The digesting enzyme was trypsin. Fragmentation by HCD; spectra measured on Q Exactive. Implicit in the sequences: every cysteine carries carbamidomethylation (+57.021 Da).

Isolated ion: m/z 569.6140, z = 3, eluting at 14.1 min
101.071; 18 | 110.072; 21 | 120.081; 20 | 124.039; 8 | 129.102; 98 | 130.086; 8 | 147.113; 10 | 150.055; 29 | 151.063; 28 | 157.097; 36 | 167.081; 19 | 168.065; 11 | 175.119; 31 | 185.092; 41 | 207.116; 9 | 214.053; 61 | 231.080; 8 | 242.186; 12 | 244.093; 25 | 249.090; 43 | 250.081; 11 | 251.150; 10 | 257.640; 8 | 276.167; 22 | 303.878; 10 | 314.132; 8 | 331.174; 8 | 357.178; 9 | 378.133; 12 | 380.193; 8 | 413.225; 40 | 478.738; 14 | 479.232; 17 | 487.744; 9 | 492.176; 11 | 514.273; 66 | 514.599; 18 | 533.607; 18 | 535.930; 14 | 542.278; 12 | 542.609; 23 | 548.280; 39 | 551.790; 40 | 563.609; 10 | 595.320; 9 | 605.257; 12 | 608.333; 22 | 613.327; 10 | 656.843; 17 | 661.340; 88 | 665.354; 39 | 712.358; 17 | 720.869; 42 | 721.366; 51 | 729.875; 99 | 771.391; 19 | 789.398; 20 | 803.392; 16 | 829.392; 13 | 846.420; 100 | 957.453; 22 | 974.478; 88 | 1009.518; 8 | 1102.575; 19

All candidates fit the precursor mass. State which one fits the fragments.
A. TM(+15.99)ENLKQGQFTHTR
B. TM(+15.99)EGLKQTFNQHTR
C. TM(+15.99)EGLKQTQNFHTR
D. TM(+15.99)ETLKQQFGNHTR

Select A (TM(+15.99)ENLKQGQFTHTR).

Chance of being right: 99%
Ions assigned:
175.119  y1 +R
276.167  y2 +T
413.225  y3 +H
207.116  y3²⁺
514.273  y4 +T
257.640  y4²⁺
661.340  y5 +F
331.174  y5²⁺
789.398  y6 +Q
846.420  y7 +G
974.478  y8 +Q
487.744  y8²⁺
1102.575  y9 +K
551.790  y9²⁺
608.333  y10²⁺ +L
665.354  y11²⁺ +N
729.875  y12²⁺ +E
803.392  y13²⁺ +M(+15.99)
535.930  y13³⁺
249.090  b2 +TM(+15.99)
378.133  b3 +E
492.176  b4 +N
605.257  b5 +L
771.391  y6-H2O
829.392  y7-NH3
957.453  y8-NH3
478.738  y8-H2O²⁺
479.232  y8-NH3²⁺
656.843  y11-NH3²⁺
720.869  y12-H2O²⁺
721.366  y12-NH3²⁺
185.092  b2-CH4SO
231.080  b2-H2O
314.132  b3-CH4SO
548.280  prec-CH4SO³⁺
563.609  prec-H2O³⁺
242.186  LK internal
244.093  EN internal
357.178  ENL internal
101.071  imm(Q)
110.072  imm(H)
120.081  imm(F)